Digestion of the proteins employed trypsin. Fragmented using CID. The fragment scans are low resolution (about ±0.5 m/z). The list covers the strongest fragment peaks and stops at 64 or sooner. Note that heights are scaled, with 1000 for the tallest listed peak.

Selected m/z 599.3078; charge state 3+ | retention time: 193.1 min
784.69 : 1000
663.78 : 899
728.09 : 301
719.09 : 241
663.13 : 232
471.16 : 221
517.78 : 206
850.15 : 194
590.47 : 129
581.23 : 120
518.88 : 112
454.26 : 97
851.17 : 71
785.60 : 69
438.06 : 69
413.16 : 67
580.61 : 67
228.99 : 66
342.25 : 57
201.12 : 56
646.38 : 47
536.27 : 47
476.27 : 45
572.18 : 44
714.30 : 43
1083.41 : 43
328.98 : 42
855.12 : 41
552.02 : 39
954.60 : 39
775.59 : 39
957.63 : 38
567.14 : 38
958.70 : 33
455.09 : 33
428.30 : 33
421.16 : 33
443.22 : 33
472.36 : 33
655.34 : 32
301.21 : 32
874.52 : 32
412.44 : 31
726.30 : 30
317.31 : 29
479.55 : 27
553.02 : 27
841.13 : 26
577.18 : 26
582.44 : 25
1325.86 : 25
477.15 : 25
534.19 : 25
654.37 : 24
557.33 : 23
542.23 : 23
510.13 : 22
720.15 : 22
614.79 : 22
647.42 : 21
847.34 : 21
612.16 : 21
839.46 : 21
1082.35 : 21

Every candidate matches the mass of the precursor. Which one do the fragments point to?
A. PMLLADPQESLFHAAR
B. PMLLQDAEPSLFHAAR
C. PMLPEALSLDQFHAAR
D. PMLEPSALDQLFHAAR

D. Matched b and y ions per candidate: 12 for A, 12 for B, 13 for C and 22 for D.

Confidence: 0.99
Identified fragments: 784.69 is y14^2, 663.78 is y12^2, 728.09 is y13^2, 719.09 is y13-H2O^2, 471.16 is b4, 850.15 is y15^2, 454.26 is y4, 342.25 is b3, 201.12 is a2, 714.30 is y6, 954.60 is b9, 957.63 is y8, 455.09 is y4 M+1, 655.34 is b6, 726.30 is b7, 317.31 is y3, 614.79 is y11^2, 839.46 is b8, 1082.35 is b10